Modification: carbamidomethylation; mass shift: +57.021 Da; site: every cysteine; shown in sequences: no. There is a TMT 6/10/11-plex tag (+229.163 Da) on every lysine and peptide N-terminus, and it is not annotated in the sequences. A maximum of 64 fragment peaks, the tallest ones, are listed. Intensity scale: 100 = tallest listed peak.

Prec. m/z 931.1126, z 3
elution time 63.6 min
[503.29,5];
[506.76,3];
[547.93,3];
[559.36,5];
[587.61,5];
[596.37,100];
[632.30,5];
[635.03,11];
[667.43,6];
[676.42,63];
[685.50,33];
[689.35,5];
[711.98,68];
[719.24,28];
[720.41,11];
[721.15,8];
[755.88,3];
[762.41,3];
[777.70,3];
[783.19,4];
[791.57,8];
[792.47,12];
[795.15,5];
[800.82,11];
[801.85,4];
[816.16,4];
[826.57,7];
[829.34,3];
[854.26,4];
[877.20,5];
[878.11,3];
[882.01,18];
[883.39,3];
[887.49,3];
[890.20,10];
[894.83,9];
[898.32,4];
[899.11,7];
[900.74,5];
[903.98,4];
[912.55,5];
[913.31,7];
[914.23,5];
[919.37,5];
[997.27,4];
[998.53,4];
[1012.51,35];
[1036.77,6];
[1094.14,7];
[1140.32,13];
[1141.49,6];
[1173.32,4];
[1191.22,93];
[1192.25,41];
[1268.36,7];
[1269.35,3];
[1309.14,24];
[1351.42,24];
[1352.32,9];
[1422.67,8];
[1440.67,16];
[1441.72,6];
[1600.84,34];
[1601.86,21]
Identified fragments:
- y4, 503.29
- y5, 632.30
- y6, 795.15
- y8, 997.27
- y10, 1191.22
- y10++, 596.37
- y11, 1351.42
- y11++, 676.42
- y12++, 711.98
- y13++, 762.41
- y14++, 826.57
- y15++, 890.20
- b3, 559.36
- b4, 719.24
- b5, 816.16
- b6, 913.31
- b7, 1012.51
- b8, 1140.32
- b9, 1268.36
- b9++, 635.03
- b10++, 685.50
- b11, 1440.67
- b11++, 721.15
- b12, 1600.84
- b12++, 800.82
- b21++, 1309.14
- y12 or b11-H2O, 1422.67
- b4 M+1, 720.41
- b6 M+1, 914.23
- b8 M+1, 1141.49
- y10 M+1, 1192.25
- b9 M+1, 1269.35
- y11 M+1, 1352.32
- b11 M+1, 1441.72
- b12 M+1, 1601.86
Matches:
  TVECPPVQQTACPPDSYETQVR, firm, 99%
Mods: only the fixed ones
Formula: C115[13C]4H188N31[15N]O41S2
Explained intensity: 82%
Cleavages seen: 15 of 21
Measured neutral mass: 2790.316 Da

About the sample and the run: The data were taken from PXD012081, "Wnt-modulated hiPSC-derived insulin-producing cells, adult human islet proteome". Sample origin: Homo sapiens. The sample: run type: fraction series; material: hiPSC-derived pancreatic endocrine cells and adult pancreatic islets (mixed in TMT pool); extract: basic pH reversed-phase peptide fraction. Protein digestion was performed with trypsin. MS instrument: Orbitrap Fusion | fragmentation: CID. The fragment scans are low resolution (about ±0.5 m/z).